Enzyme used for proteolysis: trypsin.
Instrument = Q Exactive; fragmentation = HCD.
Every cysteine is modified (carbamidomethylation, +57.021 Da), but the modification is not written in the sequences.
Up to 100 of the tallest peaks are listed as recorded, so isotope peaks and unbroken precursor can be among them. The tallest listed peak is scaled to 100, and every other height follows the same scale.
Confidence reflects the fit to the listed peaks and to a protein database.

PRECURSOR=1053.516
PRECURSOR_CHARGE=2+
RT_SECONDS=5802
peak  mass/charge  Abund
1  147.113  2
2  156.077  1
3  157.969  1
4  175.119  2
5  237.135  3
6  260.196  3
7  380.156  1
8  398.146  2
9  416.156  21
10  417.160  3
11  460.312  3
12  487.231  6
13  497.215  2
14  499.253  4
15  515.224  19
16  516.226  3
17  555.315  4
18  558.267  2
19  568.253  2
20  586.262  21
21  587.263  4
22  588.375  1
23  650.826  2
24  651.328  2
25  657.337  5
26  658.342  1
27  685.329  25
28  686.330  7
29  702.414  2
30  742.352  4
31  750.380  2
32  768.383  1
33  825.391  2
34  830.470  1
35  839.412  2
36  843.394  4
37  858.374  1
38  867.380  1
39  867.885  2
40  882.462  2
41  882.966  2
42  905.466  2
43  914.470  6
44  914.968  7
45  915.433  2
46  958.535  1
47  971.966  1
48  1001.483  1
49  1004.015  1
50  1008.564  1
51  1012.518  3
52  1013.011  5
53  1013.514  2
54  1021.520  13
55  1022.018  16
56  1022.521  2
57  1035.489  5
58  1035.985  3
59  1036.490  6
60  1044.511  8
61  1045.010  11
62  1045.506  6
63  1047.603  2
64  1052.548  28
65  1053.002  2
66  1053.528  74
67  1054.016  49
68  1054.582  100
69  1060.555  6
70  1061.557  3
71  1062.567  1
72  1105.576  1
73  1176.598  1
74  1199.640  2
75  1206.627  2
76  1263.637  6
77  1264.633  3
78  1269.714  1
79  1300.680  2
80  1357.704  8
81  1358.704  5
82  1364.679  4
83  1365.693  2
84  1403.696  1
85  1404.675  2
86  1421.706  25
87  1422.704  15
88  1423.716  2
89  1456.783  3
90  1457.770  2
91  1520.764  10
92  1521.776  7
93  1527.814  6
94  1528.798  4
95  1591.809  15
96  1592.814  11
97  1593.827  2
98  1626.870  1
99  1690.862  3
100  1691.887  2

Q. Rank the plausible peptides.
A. YDHVAVGTGTM(+15.99)QQNQSLIK
Probability: 99%

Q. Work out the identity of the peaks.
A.
m/z 147.113: y1
m/z 237.135: int. HV
m/z 260.196: y2
m/z 398.146: b3-H2O
m/z 416.156: b3
m/z 417.160: b3 iso1
m/z 460.312: y4
m/z 487.231: a4
m/z 497.215: b4-H2O
m/z 515.224: b4
m/z 516.226: b4 iso1
m/z 558.267: a5
m/z 568.253: b5-H2O
m/z 586.262: b5
m/z 587.263: b5 iso1
m/z 588.375: y5
m/z 657.337: a6
m/z 658.342: a6 iso1
m/z 685.329: b6
m/z 686.330: b6 iso1
m/z 702.414: y6
m/z 742.352: b7
m/z 825.391: b8-H2O
m/z 830.470: y7
m/z 843.394: b8
m/z 858.374: b16-H2O^2+
m/z 867.380: b16^2+
m/z 867.885: b16^2+ iso1
m/z 905.466: y17-H2O^2+
m/z 914.470: y17^2+
m/z 914.968: y17^2+ iso1
m/z 958.535: y8
m/z 1021.520: precursor-CH4SO^2+
m/z 1022.018: precursor-CH4SO^2+ iso1
m/z 1022.521: precursor-CH4SO^2+ iso2
m/z 1044.511: precursor-H2O^2+
m/z 1045.010: precursor-NH3^2+
m/z 1045.506: precursor-NH3^2+ iso1
m/z 1105.576: y9
m/z 1199.640: y11-CH4SO
m/z 1206.627: y10
m/z 1263.637: y11
m/z 1264.633: y11 iso1
m/z 1300.680: y12-CH4SO
m/z 1357.704: y13-CH4SO
m/z 1358.704: y13-CH4SO iso1
m/z 1364.679: y12
m/z 1365.693: y12 iso1
m/z 1403.696: y13-H2O
m/z 1404.675: y13-NH3
m/z 1421.706: y13
m/z 1422.704: y13 iso1
m/z 1423.716: y13 iso2
m/z 1456.783: y14-CH4SO
m/z 1520.764: y14
m/z 1521.776: y14 iso1
m/z 1527.814: y15-CH4SO
m/z 1591.809: y15
m/z 1592.814: y15 iso1
m/z 1593.827: y15 iso2
m/z 1626.870: y16-CH4SO
m/z 1690.862: y16

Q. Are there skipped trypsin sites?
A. No missed cleavages.

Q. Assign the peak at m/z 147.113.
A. That's y1 at m/z 147.113, in other words the last residue (K), charge 1+.

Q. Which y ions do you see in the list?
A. y1, y2, y4, y5, y6, y7, y8, y9, y10, y11, y12, y13, y14, y15, y16 and y17.

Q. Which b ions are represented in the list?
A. b3, b4, b5, b6, b7, b8 and b16.